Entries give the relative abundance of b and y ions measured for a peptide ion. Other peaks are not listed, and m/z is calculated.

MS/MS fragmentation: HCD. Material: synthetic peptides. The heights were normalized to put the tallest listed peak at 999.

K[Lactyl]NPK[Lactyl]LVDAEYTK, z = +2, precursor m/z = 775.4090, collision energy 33
147.11   225 <y1>;
248.16   179 <y2>;
315.17   593 <b2>;
411.22   150 <y3>;
412.22   81 <b3>;
540.27   79 <y4>;
611.30   300 <y5>;
618.33   822 <y10++>;
725.42   44 <b5>;
726.33   252 <y6>;
825.40   313 <y7>;
938.48   487 <y8>;
1138.60   142 <y9>;
1139.59   89 <b9>;
1235.65   999 <y10>;
1349.69   58 <y11>

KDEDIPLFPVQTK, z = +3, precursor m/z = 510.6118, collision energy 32
147.11   173 <y1>;
244.13   15 <b2>;
248.16   9 <y2>;
286.67   63 <y5++>;
349.67   19 <b6++>;
360.21   18 <y6++>;
373.17   999 <b3>;
376.22   16 <y3>;
406.21   5 <b7++>;
465.28   14 <y8++>;
475.29   58 <y4>;
488.20   14 <b4>;
572.34   133 <y5>;
601.28   103 <b5>;
698.34   29 <b6>;
719.41   40 <y6>;
811.42   50 <b7>;
832.49   12 <y7>;
929.55   4 <y8>;
958.49   11 <b8>

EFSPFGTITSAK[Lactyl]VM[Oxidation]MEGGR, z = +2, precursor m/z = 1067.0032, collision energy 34
175.12   342 <y1>;
232.14   81 <y2>;
277.12   192 <b2>;
289.16   726 <y3>;
364.15   83 <b3>;
418.20   280 <y4>;
549.24   372 <y5>;
608.27   114 <b5>;
696.28   300 <y6>;
795.35   337 <y7>;
885.43   137 <y16++>;
922.93   100 <b16++>;
995.46   387 <y8>;
1002.48   584 <y18++>;
1066.50   328 <y9>;
1153.53   622 <y10>;
1254.58   999 <y11>;
1367.67   380 <y12>;
1468.71   127 <y13>;
1525.73   416 <y14>;
1672.80   141 <y15>;
1769.86   116 <y16>

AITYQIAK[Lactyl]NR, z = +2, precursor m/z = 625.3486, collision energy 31
175.12   604 <y1>;
185.13   821 <b2>;
286.18   421 <b3>;
289.16   209 <y2>;
337.20   45 <y5++>;
401.23   74 <y6++>;
449.24   66 <b4>;
481.27   8 <b8++>;
482.76   19 <y7++>;
489.28   321 <y3>;
560.32   987 <y4>;
577.30   135 <b5>;
589.83   20 <y9++>;
673.40   999 <y5>;
690.38   28 <b6>;
761.42   16 <b7>;
801.46   917 <y6>;
961.54   5 <b8>;
964.52   431 <y7>;
1065.57   636 <y8>;
1075.58   36 <b9>

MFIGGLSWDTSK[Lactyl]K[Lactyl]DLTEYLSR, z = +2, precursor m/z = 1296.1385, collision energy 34
175.12   355 <y1>;
262.15   468 <y2>;
279.12   908 <b2>;
375.24   363 <y3>;
392.20   98 <b3>;
449.22   75 <b4>;
506.24   300 <b5>;
538.30   731 <y4>;
619.33   98 <b6>;
667.34   414 <y5>;
706.36   46 <b7>;
768.39   587 <y6>;
881.47   999 <y7>;
996.50   915 <y8>;
1196.62   899 <y9>;
1396.73   499 <y10>;
1483.76   657 <y11>;
1584.81   674 <y12>;
1699.84   721 <y13>;
1885.92   361 <y14>;
1972.95   384 <y15>